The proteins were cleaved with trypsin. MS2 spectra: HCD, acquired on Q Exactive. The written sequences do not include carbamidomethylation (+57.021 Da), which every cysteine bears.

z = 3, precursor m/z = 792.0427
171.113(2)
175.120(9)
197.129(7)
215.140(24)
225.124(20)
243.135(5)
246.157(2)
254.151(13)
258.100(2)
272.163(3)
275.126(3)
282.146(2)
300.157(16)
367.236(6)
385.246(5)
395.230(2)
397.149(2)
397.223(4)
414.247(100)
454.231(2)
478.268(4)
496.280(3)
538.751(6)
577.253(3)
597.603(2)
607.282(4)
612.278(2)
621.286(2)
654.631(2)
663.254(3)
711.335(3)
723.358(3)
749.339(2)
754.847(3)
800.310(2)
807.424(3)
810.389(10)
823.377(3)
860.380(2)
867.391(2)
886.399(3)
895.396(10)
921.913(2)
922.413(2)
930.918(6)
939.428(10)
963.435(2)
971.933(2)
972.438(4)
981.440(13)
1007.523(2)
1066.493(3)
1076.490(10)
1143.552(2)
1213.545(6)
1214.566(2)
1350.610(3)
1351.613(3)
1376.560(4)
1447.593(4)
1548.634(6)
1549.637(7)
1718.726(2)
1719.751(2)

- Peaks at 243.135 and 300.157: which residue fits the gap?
  Subtraction gives 57.022, which matches the residue mass of glycine (G) (57.021).

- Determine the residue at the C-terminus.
  Arginine, i.e. R.

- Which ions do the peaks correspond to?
  175.120	y1 +R
246.157	y2 +A
414.247	y4 +PA
723.358	y7 +GHD
810.389	y8 +S
939.428	y9 +E
1076.490	y10 +H
538.751	y10²⁺
1213.545	y11 +H
607.282	y11²⁺
1350.610	y12 +H
711.335	y13²⁺ +A
754.847	y14²⁺ +S
823.377	y15²⁺ +H
895.396	y17²⁺ +GS
930.918	y18²⁺ +A
981.440	y19²⁺ +T
1066.493	y21²⁺ +GI
243.135	b2 +EL
300.157	b3 +G
397.223	y4-NH3
922.413	y9-NH3
886.399	y17-H2O²⁺
921.913	y18-H2O²⁺
972.438	y19-H2O²⁺
225.124	b2-H2O
282.146	b3-H2O
395.230	b4-H2O
496.280	b5-H2O
1143.552	b12-H2O
971.933	b19-H2O²⁺
215.140	a2
272.163	a3
171.113	internal-LG
275.126	internal-HH
385.246	internal-LGIT
397.149	internal-SGHD
1351.613	y12 iso1

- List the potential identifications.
  ELGITAGSHSAHHHESGHDPAAR 0.99

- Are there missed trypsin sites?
  Zero.

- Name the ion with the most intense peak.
  Ion: y4. m/z: 414.247. Corresponds to the last 4 residues (PAAR), charge 1+.

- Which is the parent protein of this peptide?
  Hydrazine dehydrogenase (kustc0694, Q1PW30, Kuenenia stuttgartiensis), residues 555 to 577; it is shared, with other genes numbering 1.

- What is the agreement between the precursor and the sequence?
  The calculated value is m/z 792.0392, and the resulting error is +4.4 ppm.